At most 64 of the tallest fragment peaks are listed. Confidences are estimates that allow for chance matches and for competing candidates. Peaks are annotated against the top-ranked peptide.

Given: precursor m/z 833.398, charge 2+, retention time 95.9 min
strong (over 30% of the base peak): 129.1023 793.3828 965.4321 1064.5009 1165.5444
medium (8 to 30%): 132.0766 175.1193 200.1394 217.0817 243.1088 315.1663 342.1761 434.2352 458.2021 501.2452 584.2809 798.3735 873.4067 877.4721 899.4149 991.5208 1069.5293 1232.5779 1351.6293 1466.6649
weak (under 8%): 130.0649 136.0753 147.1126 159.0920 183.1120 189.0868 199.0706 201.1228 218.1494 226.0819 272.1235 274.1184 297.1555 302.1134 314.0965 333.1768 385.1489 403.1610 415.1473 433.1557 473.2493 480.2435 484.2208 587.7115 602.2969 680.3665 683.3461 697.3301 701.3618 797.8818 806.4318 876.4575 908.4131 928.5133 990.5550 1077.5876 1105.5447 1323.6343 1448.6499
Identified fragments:
m/z 175.1193: y1
m/z 434.2352: y4
m/z 793.3828: y7
m/z 908.4131: y8
m/z 965.4321: y9
m/z 1064.5009: y10
m/z 1165.5444: y11
m/z 1351.6293: y12
m/z 1466.6649: y13
m/z 797.8818: y14(2+)
m/z 200.1394: b2
m/z 315.1663: b3
m/z 501.2452: b4
m/z 602.2969: b5
m/z 701.3618: b6
m/z 873.4067: b8
m/z 1448.6499: y13-H2O
m/z 183.1120: b2-NH3
m/z 297.1555: b3-H2O
m/z 484.2208: b4-NH3
m/z 584.2809: b5-H2O
m/z 683.3461: b6-H2O
m/z 473.2493: a4
m/z 189.0868: internal ST
m/z 201.1228: internal TV
m/z 272.1235: internal VGD
m/z 274.1184: internal DW-CO
m/z 302.1134: internal DW
m/z 385.1489: internal DWT-H2O
m/z 403.1610: internal DWT
m/z 159.0920: Imm-W
Rank 1: AKDWTVGDPFDSTAR (0.99)
PTMs: none | Elemental formula: C73H108N20O25 | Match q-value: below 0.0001 | Residues the ladder does not order: P9-D11, S12-A14

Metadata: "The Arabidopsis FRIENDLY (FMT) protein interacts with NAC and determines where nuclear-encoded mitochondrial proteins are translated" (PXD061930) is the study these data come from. Organism of origin: Arabidopsis thaliana. Sample conditions: material: seedlings; time: 8 days growth, 6 h biotin labelling; medium: liquid medium; extract: streptavidin-purified biotinylated proteins, on-bead trypsin digest. Cleaved with trypsin. For these measurements the instrument was Q Exactive Plus.